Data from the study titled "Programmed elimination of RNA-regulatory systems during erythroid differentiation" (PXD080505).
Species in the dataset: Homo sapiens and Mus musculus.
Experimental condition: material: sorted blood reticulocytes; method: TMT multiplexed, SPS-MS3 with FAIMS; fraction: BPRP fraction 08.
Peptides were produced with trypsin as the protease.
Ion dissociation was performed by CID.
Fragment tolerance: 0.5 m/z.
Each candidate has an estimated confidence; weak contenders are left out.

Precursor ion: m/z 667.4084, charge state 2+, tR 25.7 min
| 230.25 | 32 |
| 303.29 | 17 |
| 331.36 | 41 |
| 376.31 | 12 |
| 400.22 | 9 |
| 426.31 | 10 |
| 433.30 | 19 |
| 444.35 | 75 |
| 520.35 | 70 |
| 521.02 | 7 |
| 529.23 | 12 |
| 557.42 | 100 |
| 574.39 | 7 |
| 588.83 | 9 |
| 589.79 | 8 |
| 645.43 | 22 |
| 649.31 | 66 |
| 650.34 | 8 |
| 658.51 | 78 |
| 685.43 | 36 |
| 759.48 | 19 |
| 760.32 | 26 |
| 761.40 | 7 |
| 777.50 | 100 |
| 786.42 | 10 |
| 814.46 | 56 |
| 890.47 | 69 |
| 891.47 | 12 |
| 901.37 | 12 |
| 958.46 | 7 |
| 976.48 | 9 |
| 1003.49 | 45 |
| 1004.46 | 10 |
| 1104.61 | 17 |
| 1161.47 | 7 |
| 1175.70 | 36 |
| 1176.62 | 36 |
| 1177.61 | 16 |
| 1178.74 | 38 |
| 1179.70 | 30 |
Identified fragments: {"y1": 376.31, "y2": 433.30, "y3": 520.35, "y4": 649.31, "y5": 777.50, "y6": 890.47, "y7": 1003.49, "b1": 331.36, "b2": 444.35, "b3": 557.42, "b4": 685.43, "b5": 814.46, "b6": 901.37, "b7": 958.46, "y5-H2O": 759.48, "y5-NH3": 760.32, "b2-H2O": 426.31, "a1": 303.29, "precursor-H2O^2": 658.51, "y4 13C": 650.34, "y5-NH3 13C": 761.40, "y6 13C": 891.47, "y7 13C": 1004.46}
Top candidate: [+229.1629]-TLIQESGK[+229.1629] - 99%
PTMs: a TMT 6/10/11-plex tag on the N-terminus and a TMT 6/10/11-plex tag on K8 | Chemical formula: C53[13C]8H106N12[15N]2O18 | Precursor mass error: +0.3 ppm | Bonds covered: 7 of 7 | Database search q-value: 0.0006 | From protein: DNA excision repair protein ERCC-6-like (Ercc6l, Q8BHK9) | Location: 457-464 | Measured neutral mass: 1332.802 Da